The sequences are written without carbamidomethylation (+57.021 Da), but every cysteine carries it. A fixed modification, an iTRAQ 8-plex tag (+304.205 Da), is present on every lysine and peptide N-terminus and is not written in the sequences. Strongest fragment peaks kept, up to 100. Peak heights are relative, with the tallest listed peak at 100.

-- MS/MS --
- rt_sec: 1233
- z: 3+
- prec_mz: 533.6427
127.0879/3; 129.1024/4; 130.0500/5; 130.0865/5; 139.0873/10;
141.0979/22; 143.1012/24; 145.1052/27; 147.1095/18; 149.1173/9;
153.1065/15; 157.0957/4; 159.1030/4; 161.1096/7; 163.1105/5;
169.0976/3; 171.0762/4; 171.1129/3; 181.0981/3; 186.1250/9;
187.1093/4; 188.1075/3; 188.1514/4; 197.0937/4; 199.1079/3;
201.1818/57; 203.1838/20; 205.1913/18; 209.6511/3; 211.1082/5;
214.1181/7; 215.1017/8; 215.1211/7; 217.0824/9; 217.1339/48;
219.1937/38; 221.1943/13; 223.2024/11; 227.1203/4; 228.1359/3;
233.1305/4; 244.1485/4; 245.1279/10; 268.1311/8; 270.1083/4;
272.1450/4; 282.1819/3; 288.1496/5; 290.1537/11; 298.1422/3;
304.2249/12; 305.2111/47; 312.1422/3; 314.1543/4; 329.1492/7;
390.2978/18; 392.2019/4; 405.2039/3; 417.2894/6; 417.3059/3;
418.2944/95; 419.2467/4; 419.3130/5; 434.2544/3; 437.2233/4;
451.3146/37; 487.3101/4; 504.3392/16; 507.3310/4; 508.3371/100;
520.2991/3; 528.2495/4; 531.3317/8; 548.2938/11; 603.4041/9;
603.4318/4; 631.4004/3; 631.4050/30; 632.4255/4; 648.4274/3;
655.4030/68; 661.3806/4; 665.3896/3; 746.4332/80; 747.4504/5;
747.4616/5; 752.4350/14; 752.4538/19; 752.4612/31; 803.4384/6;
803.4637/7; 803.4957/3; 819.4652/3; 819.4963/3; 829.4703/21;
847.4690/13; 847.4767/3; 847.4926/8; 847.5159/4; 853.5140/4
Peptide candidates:
#1 INVDTPFGK - almost certain
PTMs: only the fixed ones; Calculated monoisotopic mass: 1597.9289 Da; Precursor mass error: -14.1 ppm; Share of listed intensity explained: 51%; Bond coverage: 7 of 8; Residues whose order the peaks leave open: N2-V3
Peak identities: int. TP-CO 171.11; int. TP-H2O 181.10; int. TP 199.11; int. NV 214.12; int. VD 215.10; int. DT 217.08; int. PF-CO 217.13; int. PF 245.13; cleaved tag 305.21; a1 390.30; b1 418.29; y1 451.31; a2 504.34; y2 508.34; a3 603.40; b3 631.41; y3 655.40; b4 746.43; y4 752.46; b5-H2O 829.47; b5 847.48; y5 853.51

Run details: Material from Arachis hypogaea was analysed. Recorded for this sample: run type: fraction series; material: shell; extract: high-pH reversed-phase peptide fraction; itraq channels: mixed treatment conditions. Digestion protease: trypsin. Tandem mass spectra were obtained on TripleTOF 5600.